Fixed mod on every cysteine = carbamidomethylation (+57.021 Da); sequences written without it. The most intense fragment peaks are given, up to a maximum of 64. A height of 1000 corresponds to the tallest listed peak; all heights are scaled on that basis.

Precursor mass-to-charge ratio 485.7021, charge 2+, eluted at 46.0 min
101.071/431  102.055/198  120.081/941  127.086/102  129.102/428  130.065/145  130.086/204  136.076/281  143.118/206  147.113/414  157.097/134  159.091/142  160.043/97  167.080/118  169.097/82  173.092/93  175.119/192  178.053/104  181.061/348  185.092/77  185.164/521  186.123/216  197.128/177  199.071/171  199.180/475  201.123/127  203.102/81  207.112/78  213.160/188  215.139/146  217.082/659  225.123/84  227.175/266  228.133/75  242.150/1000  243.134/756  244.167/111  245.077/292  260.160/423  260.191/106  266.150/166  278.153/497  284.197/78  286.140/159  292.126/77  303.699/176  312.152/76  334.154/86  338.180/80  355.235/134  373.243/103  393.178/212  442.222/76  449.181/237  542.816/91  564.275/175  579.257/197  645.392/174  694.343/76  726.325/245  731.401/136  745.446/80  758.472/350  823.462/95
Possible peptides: {"DEFWDMK": "highly likely"}
Formula: C44H59N9O14S
Calculated mass: 969.3902 Da
Precursor error: -0.6 ppm
Intensity explained: 32%
Order not shown by the fragments: D1-E2
Marked peaks:
102.055 → Imm-E
120.081 → Imm-F
129.102 → y1-H2O
130.086 → y1-NH3
147.113 → y1
159.091 → Imm-W
217.082 → a2
245.077 → b2
278.153 → y2
393.178 → y3
449.181 → int(FWD)
579.257 → y4
726.325 → y5

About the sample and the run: The protease here was trypsin. Analysis was carried out on Q Exactive.